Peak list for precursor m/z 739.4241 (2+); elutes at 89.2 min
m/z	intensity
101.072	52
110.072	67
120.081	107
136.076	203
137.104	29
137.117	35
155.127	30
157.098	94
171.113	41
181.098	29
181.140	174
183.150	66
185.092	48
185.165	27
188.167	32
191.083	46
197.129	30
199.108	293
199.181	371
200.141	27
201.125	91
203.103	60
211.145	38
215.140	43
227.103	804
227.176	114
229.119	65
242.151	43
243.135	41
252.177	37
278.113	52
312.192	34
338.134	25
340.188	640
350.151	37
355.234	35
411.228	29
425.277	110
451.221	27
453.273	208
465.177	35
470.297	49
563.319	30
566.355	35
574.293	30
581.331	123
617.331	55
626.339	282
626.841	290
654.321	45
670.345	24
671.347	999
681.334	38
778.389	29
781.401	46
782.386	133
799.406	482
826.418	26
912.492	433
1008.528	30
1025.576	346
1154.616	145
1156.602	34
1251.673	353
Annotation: y1 = 181.140 | y3 = 411.228 | y4 = 574.293 | y5 = 671.347 | y6 = 799.406 | y7 = 912.492 | y8 = 1025.576 | y9 = 1154.616 | y10 = 1251.673 | y10^2+ = 626.339 | b2 = 227.176 | b4 = 453.273 | b5 = 566.355 | y5-17 = 654.321 | y6-18 = 781.401 | y6-17 = 782.386 | y10-18^2+ = 617.331 | a2 = 199.181 | a4 = 425.277 | internal LP-28 = 183.150 | internal PE-28 = 199.108 | internal LP = 211.145 | internal EL-28 = 215.140 | internal PE = 227.103 | internal LQ = 242.151 | internal EL = 243.135 | internal LPE = 340.188 | internal LLQ = 355.234 | internal PELLQ = 581.331 | immonium Q = 101.072 | immonium Y = 136.076 | y10^2+ 13C = 626.841
Peptide: LLPELLQPYTER(+6.02) (99%)
Modified residues: a heavy SILAC label on R12
Calculated monoisotopic mass: 1476.8284 Da
Precursor mass error: +3.6 ppm
Bonds covered: 9 of 11
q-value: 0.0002
Protein: Bifunctional coenzyme A synthase (COASY, Q13057)
Position in protein: 236-247
Neutral mass: 1476.834 Da
Order not shown by the fragments: T10-E11

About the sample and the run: The sample is from Homo sapiens. Experimental condition: strain: SNU-16; material: cells; health: stomach cancer; fraction: fraction 6. The proteins underwent trypsin digestion. Run on Q Exactive, fragmented with HCD.